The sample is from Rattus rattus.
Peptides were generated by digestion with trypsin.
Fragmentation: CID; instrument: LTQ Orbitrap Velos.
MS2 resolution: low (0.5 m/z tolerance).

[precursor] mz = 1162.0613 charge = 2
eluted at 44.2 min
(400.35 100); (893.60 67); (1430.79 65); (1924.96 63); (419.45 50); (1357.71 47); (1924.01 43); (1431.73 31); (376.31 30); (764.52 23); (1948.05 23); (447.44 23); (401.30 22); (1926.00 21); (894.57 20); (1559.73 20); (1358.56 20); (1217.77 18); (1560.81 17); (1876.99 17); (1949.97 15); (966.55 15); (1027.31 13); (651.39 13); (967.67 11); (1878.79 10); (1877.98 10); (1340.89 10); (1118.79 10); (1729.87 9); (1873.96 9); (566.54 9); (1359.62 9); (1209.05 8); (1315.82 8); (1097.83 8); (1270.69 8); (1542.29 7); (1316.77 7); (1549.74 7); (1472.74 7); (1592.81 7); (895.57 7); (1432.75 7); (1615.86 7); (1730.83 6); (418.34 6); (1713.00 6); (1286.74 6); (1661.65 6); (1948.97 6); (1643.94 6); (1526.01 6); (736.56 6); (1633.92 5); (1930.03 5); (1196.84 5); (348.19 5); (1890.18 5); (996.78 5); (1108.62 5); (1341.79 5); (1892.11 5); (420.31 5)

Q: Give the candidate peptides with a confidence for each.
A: (+304.21)-AAFGISDSYVDGSSFDPQR, high

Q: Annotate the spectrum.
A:
376.31  b1
400.35  y3
401.30  y3+i
419.45  a2
447.44  b2
566.54  a3
651.39  b4
736.56  a5
764.52  b5
893.60  y8
894.57  y8+i
966.55  b7
967.67  b7+i
1270.69  y11
1315.82  b10
1316.77  b10+i
1357.71  y12
1358.56  y12+i
1430.79  b11
1431.73  b11+i
1472.74  y13
1559.73  y14
1560.81  y14+i
1633.92  a14
1643.94  b14-H2O
1729.87  y16
1730.83  y16+i
1876.99  y17
1877.98  y17+i
1924.01  b16
1924.96  b16+i
1930.03  y18-H2O
1948.05  y18
1948.97  y18+i